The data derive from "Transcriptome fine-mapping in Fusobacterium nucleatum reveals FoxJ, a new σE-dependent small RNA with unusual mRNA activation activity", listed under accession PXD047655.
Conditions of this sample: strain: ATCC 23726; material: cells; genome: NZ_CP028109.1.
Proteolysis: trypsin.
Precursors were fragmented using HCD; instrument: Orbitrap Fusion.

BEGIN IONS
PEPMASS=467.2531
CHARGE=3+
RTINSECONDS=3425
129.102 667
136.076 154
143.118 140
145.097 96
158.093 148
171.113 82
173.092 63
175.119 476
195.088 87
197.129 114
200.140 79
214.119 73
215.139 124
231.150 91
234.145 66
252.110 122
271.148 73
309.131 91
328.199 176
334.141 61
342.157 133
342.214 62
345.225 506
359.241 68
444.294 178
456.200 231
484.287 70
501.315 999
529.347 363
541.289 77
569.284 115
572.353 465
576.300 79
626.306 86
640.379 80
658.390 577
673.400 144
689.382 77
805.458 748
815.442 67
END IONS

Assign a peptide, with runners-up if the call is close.
FGHNIGTTAGVGIR
Certainty: high, 99%

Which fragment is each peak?
y1 175.119, y3 345.225, y4 444.294, y5 501.315, y6 572.353, y7 673.400, b3 342.157, b4 456.200, b5 569.284, b6 626.306, y1-NH3 158.093, y3-NH3 328.199, y5-NH3 484.287, a5 541.289, internal-IG-CO 143.118, internal-TA-CO 145.097, internal-IG 171.113, internal-TA 173.092, internal-GH 195.088, internal-GVG 214.119, internal-HN 252.110, internal-GHN 309.131
Likely interfering peptide: KFEGILAR (2+, m/z 467.28): y3 359.241, y5 529.347, y6 658.390, y7 805.458